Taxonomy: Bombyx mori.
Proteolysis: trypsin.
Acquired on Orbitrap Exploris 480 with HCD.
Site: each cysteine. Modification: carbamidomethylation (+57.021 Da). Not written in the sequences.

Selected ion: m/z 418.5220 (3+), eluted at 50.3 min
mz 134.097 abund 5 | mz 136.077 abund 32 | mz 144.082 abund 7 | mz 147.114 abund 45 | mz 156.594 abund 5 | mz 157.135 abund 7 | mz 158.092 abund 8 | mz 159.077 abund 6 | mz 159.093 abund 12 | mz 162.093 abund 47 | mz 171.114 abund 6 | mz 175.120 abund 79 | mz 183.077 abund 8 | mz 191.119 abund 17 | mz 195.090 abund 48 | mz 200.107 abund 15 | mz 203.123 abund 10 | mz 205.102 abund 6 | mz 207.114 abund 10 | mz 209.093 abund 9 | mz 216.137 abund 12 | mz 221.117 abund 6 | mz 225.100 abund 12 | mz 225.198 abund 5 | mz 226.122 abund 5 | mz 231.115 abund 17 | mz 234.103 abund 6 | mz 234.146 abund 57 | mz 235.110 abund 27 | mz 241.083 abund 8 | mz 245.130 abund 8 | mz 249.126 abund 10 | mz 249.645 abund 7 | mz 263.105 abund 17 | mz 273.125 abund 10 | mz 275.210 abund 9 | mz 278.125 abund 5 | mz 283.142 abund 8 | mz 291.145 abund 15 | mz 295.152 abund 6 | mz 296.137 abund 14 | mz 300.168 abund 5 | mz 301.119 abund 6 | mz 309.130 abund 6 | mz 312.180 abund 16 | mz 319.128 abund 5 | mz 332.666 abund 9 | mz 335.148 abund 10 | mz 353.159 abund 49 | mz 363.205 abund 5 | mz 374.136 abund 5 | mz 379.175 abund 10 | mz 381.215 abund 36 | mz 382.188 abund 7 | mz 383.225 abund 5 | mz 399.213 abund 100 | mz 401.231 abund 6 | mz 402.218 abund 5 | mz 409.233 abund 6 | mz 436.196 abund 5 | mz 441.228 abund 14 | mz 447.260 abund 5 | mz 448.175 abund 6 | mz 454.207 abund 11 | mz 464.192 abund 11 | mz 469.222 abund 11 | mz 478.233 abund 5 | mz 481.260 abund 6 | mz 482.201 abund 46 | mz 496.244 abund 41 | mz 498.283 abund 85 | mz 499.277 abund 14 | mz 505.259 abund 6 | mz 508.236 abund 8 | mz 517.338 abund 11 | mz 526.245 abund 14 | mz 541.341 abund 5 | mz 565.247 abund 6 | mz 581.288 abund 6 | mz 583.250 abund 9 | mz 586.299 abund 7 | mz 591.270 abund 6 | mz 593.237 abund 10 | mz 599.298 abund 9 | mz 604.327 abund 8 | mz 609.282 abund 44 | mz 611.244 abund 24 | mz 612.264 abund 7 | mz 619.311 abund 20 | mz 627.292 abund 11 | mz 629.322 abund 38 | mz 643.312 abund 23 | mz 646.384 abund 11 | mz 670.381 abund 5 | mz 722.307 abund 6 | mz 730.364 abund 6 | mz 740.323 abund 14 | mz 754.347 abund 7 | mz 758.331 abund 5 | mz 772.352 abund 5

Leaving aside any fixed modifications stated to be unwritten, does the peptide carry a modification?
Negative.

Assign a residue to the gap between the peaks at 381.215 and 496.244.
The gap is 115.029, which matches aspartate (D), residue mass 115.027.

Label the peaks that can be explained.
- 147.114: y1 +K
- 234.146: y2 +S
- 381.215: y3 +F
- 496.244: y4 +D
- 643.312: y5 +F
- 772.352: y6 +E
- 195.090: b2 +HG
- 296.137: b3 +T
- 353.159: b4 +G
- 482.201: b5 +E
- 611.244: b6 +E
- 216.137: y2-H2O
- 363.205: y3-H2O
- 478.233: y4-H2O
- 754.347: y6-H2O
- 278.125: b3-H2O
- 335.148: b4-H2O
- 464.192: b5-H2O
- 593.237: b6-H2O
- 454.207: a5
- 583.250: a6

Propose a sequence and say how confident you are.
HGTGEEFDFSK
Confidence: 99%

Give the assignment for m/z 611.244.
Assignment for m/z 611.244: b6, i.e. the first 6 residues (HGTGEE), charge 1+.

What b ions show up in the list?
b2, b3, b4, b5 and b6.

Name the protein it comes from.
Rab GDP dissociation inhibitor (101738804, A0A8R2ANU0), residues 423 to 433.

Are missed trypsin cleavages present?
There are none.